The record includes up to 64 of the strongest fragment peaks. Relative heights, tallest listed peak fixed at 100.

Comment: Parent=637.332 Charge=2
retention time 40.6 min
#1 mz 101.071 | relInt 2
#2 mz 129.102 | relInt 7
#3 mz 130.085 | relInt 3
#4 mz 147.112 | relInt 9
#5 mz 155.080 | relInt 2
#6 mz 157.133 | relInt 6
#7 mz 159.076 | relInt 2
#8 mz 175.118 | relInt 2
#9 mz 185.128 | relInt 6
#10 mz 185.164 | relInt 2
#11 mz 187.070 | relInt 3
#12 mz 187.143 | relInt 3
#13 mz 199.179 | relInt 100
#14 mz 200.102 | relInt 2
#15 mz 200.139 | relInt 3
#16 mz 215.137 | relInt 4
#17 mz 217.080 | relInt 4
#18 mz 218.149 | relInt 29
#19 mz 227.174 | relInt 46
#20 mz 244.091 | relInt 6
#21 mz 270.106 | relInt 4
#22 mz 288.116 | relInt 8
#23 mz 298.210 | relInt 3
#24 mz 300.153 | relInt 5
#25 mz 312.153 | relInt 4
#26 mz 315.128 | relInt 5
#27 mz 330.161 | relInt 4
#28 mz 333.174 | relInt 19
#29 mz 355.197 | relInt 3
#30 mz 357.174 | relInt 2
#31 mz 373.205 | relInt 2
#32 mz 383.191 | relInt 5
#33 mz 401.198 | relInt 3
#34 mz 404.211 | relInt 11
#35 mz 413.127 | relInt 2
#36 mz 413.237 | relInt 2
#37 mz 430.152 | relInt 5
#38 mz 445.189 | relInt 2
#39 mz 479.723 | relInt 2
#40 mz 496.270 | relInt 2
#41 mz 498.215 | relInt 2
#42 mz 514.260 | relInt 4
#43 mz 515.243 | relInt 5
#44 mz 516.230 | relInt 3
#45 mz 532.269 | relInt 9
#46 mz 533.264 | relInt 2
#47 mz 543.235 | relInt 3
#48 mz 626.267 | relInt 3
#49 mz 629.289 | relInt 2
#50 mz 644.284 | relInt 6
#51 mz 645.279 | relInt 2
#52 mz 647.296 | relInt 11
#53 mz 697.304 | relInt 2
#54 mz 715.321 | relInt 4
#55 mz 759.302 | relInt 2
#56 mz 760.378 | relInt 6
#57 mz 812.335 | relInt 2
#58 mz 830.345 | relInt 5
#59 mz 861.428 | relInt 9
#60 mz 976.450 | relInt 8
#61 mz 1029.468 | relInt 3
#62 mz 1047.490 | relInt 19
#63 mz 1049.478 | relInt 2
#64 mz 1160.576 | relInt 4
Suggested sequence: ILADTLDQAN(+0.98)AK
Confidence: 99%
Runners-up: none in contention
Mods: deamidation on N10
Formula: C54H92N14O21
Monoisotopic mass: 1272.6561 Da
Bonds covered: 11 of 11
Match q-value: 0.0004
Source protein: Isocitrate dehydrogenase [NADP] (idh, A0A0K2G8E9)
Organism: Nitrospira moscoviensis
Stretches of unproven order: none
Fragment ions: 101.071 imm(Q) | 129.102 y1-H2O | 130.085 y1-NH3 | 147.112 y1 | 157.133 internal LA-CO | 159.076 internal AD-CO | 185.128 internal LA | 187.070 internal AD | 187.143 internal TL-CO | 199.179 a2 | 200.102 internal QA | 200.139 y2-H2O | 215.137 internal TL | 217.080 internal DT | 218.149 y2 | 227.174 b2 | 244.091 internal DQ | 270.106 internal ADT-H2O | 288.116 internal ADT | 298.210 b3 | 300.153 internal LAD | 312.153 internal DTL-H2O | 315.128 internal DQA | 330.161 internal DTL | 333.174 y3 | 357.174 internal LDQ | 401.198 internal LADT | 404.211 y4 | 413.237 b4 | 430.152 internal DQAN(+0.98) | 445.189 internal DTLD | 479.723 y9-H2O++ | 496.270 b5-H2O | 515.243 y5-NH3 | 532.269 y5 | 629.289 y6-H2O | 647.296 y6 | 760.378 y7 | 861.428 y8 | 976.450 y9 | 1047.490 y10 | 1160.576 y11

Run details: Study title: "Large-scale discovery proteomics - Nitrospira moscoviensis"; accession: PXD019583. Sample source (organism): Nitrospira moscoviensis. The protease here was trypsin. Instrument | Q Exactive.